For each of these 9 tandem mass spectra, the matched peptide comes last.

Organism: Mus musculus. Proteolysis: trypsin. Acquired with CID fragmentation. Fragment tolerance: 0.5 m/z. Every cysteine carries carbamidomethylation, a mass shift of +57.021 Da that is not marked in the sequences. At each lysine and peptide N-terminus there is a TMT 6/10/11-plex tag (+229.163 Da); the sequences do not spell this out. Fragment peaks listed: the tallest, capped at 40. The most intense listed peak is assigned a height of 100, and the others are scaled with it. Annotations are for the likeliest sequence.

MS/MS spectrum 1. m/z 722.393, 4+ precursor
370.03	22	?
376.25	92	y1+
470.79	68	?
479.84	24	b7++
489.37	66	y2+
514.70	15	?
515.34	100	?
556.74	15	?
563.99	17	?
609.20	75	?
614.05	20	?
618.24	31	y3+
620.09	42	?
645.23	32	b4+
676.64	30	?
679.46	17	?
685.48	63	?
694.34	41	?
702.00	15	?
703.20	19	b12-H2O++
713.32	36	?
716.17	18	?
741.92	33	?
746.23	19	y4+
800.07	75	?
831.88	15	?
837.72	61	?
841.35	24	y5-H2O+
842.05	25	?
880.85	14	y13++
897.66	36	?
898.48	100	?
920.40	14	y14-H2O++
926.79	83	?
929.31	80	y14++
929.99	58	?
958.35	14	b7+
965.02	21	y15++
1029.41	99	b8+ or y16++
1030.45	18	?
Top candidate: TSINPSEAPPSIVNEDFLQELK - 90%
Calculated mass: 2885.5428 Da; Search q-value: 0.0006; Taxon: Mus musculus; Order taken from the database: T1-N4, P5-E7, P10-L18

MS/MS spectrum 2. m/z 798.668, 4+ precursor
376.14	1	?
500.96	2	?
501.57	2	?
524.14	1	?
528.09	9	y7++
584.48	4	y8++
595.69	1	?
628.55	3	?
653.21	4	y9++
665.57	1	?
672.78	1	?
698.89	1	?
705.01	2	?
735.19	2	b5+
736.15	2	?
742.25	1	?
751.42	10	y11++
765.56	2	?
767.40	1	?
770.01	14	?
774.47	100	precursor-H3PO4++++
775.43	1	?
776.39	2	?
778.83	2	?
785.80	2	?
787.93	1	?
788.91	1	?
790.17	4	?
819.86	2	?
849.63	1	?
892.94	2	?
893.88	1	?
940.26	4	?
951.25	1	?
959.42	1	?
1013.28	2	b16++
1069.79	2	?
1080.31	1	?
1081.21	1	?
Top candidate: SVYGVTDETQSQS[+79.9663]PVHIPSQPIRK - 95%
Calculated mass: 3190.6429 Da; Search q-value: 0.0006; Taxon: Mus musculus; Order taken from the database: S1-V5, T6-S13, P14-V15, P18-K24

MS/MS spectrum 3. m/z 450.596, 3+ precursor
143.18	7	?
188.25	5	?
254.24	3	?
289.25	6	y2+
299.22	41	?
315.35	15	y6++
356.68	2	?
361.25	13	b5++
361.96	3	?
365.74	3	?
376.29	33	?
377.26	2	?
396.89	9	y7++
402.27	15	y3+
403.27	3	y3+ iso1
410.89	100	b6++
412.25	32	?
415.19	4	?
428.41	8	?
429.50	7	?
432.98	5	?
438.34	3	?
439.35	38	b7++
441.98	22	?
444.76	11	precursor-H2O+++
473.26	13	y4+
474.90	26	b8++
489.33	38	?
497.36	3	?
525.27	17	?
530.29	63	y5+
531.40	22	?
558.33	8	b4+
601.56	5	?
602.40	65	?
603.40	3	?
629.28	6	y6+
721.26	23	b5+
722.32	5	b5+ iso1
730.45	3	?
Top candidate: TGAVYVGAINR - 99%
Calculated mass: 1348.7666 Da; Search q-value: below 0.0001; Taxon: Mus musculus; Order taken from the database: T1-V4, N10-R11

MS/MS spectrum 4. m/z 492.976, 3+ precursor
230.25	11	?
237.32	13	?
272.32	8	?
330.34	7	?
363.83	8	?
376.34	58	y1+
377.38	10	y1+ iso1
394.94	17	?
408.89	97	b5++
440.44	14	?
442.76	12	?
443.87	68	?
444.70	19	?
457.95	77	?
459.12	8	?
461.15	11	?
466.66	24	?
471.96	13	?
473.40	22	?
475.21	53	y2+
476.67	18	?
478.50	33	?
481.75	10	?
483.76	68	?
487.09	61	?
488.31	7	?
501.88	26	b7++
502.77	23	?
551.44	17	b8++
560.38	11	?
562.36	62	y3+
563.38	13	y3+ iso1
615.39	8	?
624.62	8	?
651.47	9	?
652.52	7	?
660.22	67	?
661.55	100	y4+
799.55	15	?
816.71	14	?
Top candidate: RTSIEVSVK - 99%
Calculated mass: 1475.9077 Da; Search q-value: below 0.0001; Order taken from the database: R1-E5

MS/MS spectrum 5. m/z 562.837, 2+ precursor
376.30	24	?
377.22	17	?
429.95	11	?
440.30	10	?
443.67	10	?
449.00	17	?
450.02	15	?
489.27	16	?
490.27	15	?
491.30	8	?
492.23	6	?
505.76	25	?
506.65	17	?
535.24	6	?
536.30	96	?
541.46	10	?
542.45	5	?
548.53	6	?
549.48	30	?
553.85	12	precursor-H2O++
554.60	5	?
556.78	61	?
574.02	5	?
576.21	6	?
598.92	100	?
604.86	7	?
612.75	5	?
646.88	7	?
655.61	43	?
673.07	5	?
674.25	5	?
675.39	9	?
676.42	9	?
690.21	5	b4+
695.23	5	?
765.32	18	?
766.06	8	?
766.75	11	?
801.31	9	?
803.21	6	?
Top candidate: TVPYIFR - 90%
Calculated mass: 1123.6593 Da; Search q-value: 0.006; Taxon: Mus musculus; Order taken from the database: T1-Y4, I5-R7

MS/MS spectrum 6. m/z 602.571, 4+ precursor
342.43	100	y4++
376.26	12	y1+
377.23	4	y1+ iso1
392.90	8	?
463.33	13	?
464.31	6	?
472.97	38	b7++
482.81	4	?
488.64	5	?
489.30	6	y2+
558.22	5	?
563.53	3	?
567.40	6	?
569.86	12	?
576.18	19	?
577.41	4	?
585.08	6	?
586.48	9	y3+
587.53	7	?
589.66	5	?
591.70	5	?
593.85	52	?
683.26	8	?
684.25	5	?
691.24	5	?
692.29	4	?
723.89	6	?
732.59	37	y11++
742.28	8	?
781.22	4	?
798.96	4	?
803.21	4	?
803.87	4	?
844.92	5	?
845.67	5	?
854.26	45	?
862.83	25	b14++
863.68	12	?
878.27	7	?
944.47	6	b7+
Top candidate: GNVDNNTPYANSFTPPIK - 90%
Calculated mass: 2406.2585 Da; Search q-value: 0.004; Taxon: Mus musculus; Order taken from the database: G1-T7, P8-T14

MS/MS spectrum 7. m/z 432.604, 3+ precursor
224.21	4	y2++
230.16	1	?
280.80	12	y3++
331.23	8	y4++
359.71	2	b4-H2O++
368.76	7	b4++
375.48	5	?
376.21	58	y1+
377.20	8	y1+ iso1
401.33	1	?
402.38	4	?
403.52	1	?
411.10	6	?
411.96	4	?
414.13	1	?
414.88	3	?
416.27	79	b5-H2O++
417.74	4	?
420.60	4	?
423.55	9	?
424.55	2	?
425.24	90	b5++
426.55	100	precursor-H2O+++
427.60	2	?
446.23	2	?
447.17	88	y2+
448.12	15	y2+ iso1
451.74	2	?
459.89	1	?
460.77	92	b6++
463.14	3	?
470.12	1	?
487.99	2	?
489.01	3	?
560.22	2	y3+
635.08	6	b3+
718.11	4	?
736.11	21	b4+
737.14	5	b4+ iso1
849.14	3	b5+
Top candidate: YIETLAK - 99%
Calculated mass: 1294.7902 Da; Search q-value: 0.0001; Taxon: Mus musculus; Order taken from the database: Y1-E3

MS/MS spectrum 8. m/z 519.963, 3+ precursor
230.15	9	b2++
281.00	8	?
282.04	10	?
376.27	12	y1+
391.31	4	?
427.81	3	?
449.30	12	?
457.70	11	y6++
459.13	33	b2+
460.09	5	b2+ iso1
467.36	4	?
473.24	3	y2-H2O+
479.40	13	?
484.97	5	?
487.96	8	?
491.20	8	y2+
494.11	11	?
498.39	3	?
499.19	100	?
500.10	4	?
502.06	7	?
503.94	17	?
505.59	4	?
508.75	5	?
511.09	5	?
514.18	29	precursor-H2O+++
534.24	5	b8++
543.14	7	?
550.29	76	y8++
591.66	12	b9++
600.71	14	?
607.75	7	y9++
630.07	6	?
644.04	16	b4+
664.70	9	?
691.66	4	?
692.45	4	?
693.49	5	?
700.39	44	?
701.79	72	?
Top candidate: NDANPGIRDK - 99%
Calculated mass: 1556.8676 Da; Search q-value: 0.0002; Taxon: Mus musculus; Order taken from the database: A3-N4, P5-R8

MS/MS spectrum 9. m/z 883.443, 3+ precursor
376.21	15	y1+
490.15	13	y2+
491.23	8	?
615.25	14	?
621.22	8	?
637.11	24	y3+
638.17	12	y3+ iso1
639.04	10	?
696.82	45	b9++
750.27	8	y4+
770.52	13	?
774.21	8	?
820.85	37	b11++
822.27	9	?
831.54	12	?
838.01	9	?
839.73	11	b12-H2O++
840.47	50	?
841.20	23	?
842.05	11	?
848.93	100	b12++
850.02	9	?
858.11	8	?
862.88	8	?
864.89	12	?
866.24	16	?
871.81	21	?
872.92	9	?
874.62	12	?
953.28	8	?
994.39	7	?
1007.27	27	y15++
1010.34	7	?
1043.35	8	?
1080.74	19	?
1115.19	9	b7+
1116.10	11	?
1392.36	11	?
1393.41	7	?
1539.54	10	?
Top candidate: DQYYCGVLYFTGSDIFNK - 90%
Calculated mass: 2647.3034 Da; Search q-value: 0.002; Taxon: Mus musculus; Order taken from the database: D1-Y3, Y4-V7, L8-Y9, F10-T11, S13-D14